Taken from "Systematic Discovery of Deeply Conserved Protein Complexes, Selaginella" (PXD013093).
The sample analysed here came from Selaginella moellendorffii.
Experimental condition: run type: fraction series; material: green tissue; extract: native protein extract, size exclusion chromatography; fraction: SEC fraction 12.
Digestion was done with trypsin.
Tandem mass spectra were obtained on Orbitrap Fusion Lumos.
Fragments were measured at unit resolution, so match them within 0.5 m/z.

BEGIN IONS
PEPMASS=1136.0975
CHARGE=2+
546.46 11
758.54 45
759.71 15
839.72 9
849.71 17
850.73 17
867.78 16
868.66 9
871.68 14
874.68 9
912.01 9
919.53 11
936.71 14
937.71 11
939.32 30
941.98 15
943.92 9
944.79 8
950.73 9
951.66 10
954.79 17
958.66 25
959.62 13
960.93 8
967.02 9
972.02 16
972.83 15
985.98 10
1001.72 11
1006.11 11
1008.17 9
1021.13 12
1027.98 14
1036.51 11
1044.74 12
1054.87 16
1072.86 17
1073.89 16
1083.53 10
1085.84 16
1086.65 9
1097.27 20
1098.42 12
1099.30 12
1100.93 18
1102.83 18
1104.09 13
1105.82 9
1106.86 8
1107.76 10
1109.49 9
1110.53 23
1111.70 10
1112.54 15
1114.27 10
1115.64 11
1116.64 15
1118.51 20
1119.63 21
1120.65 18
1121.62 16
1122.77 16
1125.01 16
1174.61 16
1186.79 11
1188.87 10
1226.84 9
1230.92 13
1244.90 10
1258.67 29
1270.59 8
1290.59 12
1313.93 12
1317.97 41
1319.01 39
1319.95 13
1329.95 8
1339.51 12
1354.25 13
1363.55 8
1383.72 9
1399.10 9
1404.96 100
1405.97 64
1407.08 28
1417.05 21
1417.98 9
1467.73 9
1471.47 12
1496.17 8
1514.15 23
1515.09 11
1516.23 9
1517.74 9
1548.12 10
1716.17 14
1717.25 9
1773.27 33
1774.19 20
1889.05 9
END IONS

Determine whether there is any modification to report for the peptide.
Modifications to report: none.

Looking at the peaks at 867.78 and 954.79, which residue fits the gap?
Between the peaks lies a gap of 87.01, matching serine (S), for which the residue mass is 87.03.

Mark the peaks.
mz,ion
546.46,y_6
758.54,y_8
871.68,y_9
958.66,y_10
1317.97,y_13
1404.96,y_14
1716.17,y_17
1773.27,y_18
1036.51,y_21^2
867.78,b_9
954.79,b_10
1313.93,b_13
1514.15,b_15
849.71,b_9-H2O
936.71,b_10-H2O
839.72,a_9
759.71,y_8+i
868.66,b_9+i
959.62,y_10+i
1319.01,y_13+i
1405.97,y_14+i
1515.09,b_15+i
1717.25,y_17+i
1774.19,y_18+i

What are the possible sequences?
LSGLQGPTISPVYSLPDAGDGVK
Conf.: 99%

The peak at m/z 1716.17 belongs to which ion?
m/z 1716.17 is assigned as y_17, that is, the last 17 residues (PTISPVYSLPDAGDGVK), charge 1+.

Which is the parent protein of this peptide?
ATP phosphoribosyltransferase (SELMODRAFT_158178, D8STQ4), residues 293 to 315 (shared; other genes: 1).

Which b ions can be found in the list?
b9, b10, b13 and b15.